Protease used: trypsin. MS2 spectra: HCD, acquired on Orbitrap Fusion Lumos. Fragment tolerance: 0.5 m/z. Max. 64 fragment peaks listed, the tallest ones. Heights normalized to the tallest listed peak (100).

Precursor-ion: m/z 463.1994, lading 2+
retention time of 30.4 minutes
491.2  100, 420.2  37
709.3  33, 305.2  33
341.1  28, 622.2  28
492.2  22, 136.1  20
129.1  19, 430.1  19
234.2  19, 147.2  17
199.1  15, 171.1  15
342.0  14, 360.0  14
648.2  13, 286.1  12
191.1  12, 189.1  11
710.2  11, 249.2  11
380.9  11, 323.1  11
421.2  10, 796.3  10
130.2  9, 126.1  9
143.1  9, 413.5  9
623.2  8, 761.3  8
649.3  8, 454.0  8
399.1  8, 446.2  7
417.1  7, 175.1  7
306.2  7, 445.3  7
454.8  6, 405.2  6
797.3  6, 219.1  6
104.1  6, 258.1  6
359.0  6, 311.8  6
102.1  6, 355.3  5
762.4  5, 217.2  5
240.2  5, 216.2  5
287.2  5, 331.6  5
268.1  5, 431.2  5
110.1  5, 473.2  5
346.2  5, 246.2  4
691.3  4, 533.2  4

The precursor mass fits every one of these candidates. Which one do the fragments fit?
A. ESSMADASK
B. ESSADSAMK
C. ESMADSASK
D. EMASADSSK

Best fit: A

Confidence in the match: 0.99
Fragment ions: 491.2 (y5); 420.2 (y4); 709.3 (y7); 305.2 (y3); 622.2 (y6); 492.2 (y5 iso1); 129.1 (y1-H2O); 234.2 (y2); 147.2 (y1); 199.1 (b2-H2O); 286.1 (b3-H2O); 189.1 (a2); 710.2 (y7 iso1); 421.2 (y4 iso1); 796.3 (y8); 623.2 (y6 iso1); 761.3 (b8-H2O); 417.1 (b4-H2O); 797.3 (y8 iso1); 104.1 (imm(M)); 311.8 (y6(2+)); 102.1 (a1); 355.3 (y7(2+)); 216.2 (y2-H2O); 473.2 (y5-H2O); 246.2 (y5(2+)); 691.3 (y7-H2O)